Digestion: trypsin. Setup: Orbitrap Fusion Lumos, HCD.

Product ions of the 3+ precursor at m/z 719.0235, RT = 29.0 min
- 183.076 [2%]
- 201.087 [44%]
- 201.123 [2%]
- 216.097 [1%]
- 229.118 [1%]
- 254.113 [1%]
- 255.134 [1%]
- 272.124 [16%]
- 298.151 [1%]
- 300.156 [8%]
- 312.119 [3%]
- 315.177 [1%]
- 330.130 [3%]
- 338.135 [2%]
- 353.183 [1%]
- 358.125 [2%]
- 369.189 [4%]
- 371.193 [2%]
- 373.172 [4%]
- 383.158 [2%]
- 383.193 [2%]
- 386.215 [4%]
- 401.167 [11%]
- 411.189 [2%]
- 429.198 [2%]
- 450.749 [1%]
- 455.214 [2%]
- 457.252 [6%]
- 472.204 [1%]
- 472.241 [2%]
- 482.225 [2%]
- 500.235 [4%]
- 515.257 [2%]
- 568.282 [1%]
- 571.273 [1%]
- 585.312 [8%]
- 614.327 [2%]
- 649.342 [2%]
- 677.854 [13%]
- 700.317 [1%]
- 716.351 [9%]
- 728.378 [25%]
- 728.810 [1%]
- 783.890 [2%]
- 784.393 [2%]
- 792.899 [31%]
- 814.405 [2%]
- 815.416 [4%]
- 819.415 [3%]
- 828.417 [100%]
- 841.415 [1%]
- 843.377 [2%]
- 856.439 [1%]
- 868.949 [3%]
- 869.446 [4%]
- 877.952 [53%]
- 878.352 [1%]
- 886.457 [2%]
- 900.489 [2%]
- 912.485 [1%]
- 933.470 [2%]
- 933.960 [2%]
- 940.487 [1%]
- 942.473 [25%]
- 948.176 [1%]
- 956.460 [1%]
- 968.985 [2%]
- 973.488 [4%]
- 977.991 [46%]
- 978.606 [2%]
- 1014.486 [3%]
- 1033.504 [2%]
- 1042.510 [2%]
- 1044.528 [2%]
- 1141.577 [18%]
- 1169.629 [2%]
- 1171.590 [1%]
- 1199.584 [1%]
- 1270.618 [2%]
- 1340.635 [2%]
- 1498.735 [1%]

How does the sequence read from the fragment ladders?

A neutral mass of 2154.049 Da follows from the precursor at m/z 719.0235 with charge 3+.

y fragments, read from the C-terminus, starting with one water and one proton (19.018):
y? 386.215: +367.197 = an open gap
y? 457.252: +71.037 = A
y? 585.312: +128.060 = Q
y? 716.351: +131.039 = M
y? 815.416: +99.065 = V
y? 886.457: +71.041 = A
y? 973.488: +87.031 = S
y? 1044.528: +71.040 = A
y? 1141.577: +97.049 = P
Going from the last y ion to the whole peptide (MH+): 1013.48 = an open gap

b series, N-terminal residue first, counted from a proton (1.007):
b2 201.087: +200.080 = a gap consistent with A + E
b3 272.124: +71.037 = A
b4 401.167: +129.043 = E
b5 500.235: +99.068 = V
b6 571.273: +71.038 = A
b7 700.317: +129.044 = E
b? 1014.486: +314.169 = a gap consistent with K + W
b? 1340.635: +326.149 = an open gap

Result: <200.080>AEVAE<314.169>PASAVMQA<367.197>, incomplete where a mass is shown.

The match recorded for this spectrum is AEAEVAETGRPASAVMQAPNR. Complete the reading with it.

200.080: AE, 200.080 by calculation
314.169: TGR, 314.170 by calculation
367.197: PNR, 367.197 by calculation
Calculated mass 2154.049 Da; observed 2154.049 Da.

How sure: 99%
Assigned peaks:
- y3, 386.215
- y4, 457.252
- y5, 585.312
- y6, 716.351
- y7, 815.416
- y8, 886.457
- y9, 973.488
- y10, 1044.528
- y11, 1141.577
- y12++, 649.342
- y13++, 677.854
- y14++, 728.378
- y15++, 792.899
- y16++, 828.417
- y17++, 877.952
- y18++, 942.473
- y19++, 977.991
- y20++, 1042.510
- b2, 201.087
- b3, 272.124
- b4, 401.167
- b5, 500.235
- b6, 571.273
- b7, 700.317
- b10, 1014.486
- b14, 1340.635
- b19++, 933.960
- y3-NH3, 369.189
- y5-NH3, 568.282
- y9-NH3, 956.460
- y15-H2O++, 783.890
- y15-NH3++, 784.393
- y16-H2O++, 819.415
- y17-H2O++, 868.949
- y18-H2O++, 933.470
- y19-H2O++, 968.985
- y20-H2O++, 1033.504
- b2-H2O, 183.076
- b3-H2O, 254.113
- b4-H2O, 383.158
- b5-H2O, 482.225
- a4, 373.172
- a5, 472.241
- internal EV-CO, 201.123
- internal EV, 229.118
- internal AEV, 300.156
- internal EAE-H2O, 312.119
- internal TGR, 315.177
- internal EAE, 330.130
- internal AEVA, 371.193
- internal EAEV, 429.198
- y17-H2O++ M+1, 869.446